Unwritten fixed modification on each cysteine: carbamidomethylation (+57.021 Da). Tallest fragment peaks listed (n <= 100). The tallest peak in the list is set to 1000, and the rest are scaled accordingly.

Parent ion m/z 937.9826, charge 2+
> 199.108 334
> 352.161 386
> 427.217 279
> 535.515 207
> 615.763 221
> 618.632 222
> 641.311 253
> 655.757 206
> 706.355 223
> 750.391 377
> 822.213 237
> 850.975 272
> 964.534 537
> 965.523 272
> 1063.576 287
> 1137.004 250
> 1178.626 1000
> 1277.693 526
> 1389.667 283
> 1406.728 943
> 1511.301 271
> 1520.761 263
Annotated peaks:
ion	m/z
y7	750.391
y9 +TL	964.534
y10 +V	1063.576
y11 +D	1178.626
y12 +V	1277.693
y13 +E	1406.728
b4-H2O	352.161
PT internal	199.108
Candidate peptides:
1. GNPTVEVDVTLSNGVFAR	0.90
Modified residues: none
Formula: C81H131N23O28
Calculated mass: 1873.9534 Da
Precursor error: -1.5 ppm
Matched intensity: 56%
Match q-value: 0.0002
Observed mass: 1873.951 Da

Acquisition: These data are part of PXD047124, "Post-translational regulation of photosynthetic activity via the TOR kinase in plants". Sampled organism(s): Nicotiana benthamiana. Sample conditions: material: leaf; treatment: biotin labelling; extract: streptavidin enrichment of biotinylated proteins. The digest was prepared with trypsin. The measurements used Q Exactive as the mass spectrometer and HCD for fragmentation.